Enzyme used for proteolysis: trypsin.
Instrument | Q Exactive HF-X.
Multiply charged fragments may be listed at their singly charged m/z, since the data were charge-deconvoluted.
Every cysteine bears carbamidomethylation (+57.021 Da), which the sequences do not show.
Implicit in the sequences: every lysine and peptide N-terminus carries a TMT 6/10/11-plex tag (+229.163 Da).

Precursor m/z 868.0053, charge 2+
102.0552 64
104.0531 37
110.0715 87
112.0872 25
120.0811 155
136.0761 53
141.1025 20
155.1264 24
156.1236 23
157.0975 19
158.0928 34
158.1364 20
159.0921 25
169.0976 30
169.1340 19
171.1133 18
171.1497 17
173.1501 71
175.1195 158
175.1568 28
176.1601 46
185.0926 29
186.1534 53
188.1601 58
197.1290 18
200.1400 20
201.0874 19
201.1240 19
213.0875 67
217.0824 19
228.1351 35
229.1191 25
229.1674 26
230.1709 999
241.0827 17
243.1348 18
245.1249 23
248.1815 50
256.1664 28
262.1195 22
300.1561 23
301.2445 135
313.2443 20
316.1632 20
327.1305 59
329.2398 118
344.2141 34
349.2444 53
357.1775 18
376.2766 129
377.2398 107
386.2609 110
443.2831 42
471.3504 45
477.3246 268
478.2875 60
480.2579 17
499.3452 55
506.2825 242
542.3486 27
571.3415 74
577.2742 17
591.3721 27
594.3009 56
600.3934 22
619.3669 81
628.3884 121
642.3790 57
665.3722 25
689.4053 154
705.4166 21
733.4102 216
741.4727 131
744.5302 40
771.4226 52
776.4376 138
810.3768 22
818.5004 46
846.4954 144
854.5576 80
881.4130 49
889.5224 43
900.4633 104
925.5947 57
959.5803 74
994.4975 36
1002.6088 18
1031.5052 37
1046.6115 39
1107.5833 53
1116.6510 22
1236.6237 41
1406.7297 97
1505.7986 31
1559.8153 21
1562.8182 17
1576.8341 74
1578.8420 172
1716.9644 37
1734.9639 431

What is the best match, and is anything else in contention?
  FEINLISPDTK, firm, 99%

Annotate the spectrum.
376.2766,y1
477.3246,y2
689.4053,y4
776.4376,y5
889.5224,y6
1002.6088,y7
1116.6510,y8
377.2398,b1
506.2825,b2
619.3669,b3
733.4102,b4
846.4954,b5
959.5803,b6
1046.6115,b7
349.2444,a1
478.2875,a2
591.3721,a3
705.4166,a4
818.5004,a5
357.1775,int EIN
102.0552,immonium E
120.0811,immonium F
230.1709,cleaved tag

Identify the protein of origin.
TBC1 domain family member 4 (TBC1D4, O60343), residues 364 to 374.

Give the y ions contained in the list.
y1, y2, y4, y5, y6, y7 and y8.

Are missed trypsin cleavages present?
None present.